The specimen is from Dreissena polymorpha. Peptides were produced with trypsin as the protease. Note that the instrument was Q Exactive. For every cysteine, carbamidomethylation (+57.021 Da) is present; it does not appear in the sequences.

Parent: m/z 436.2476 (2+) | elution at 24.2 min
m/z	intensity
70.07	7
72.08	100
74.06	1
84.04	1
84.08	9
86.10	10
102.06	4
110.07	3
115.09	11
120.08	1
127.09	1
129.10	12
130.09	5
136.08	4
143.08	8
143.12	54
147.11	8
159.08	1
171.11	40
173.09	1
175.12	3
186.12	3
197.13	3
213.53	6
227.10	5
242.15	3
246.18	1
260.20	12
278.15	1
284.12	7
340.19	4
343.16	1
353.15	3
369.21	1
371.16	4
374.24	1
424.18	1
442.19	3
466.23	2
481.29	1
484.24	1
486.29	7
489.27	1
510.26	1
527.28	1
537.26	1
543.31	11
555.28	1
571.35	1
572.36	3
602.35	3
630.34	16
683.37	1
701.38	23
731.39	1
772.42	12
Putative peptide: VAASGPELK [99%]
Modified residues: none
Molecular formula: C38H66N10O13
Calculated mass: 870.4811 Da
Matched intensity: 82%
Bond coverage: 7 of 8
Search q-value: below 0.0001
Taxon: Dreissena polymorpha
Interpreted peaks:
* 72.08 = immonium V
* 143.12 = a2
* 171.11 = b2
* 701.38 = y7
* 630.34 = y6
* 129.10 = y1-18
* 772.42 = y8
* 260.20 = y2
* 543.31 = y5
* 86.10 = immonium L/I
* 84.08 = immonium K-17
* 147.11 = y1
* 486.29 = y4
* 70.07 = immonium P
* 284.12 = GPE internal
* 227.10 = PE internal
* 130.09 = y1-17
* 371.16 = SGPE internal
* 340.19 = PEL internal
* 102.06 = immonium E
* 242.15 = b3
* 159.08 = AS internal
* 683.37 = y7-18
* 84.04 = immonium E-18
Likely co-fragmented peptide: AAEIDGAVK/2 at m/z 437.24, with b2 143.08, y2 246.18, y4 374.24, y5 489.27, y6 602.35, y7 731.39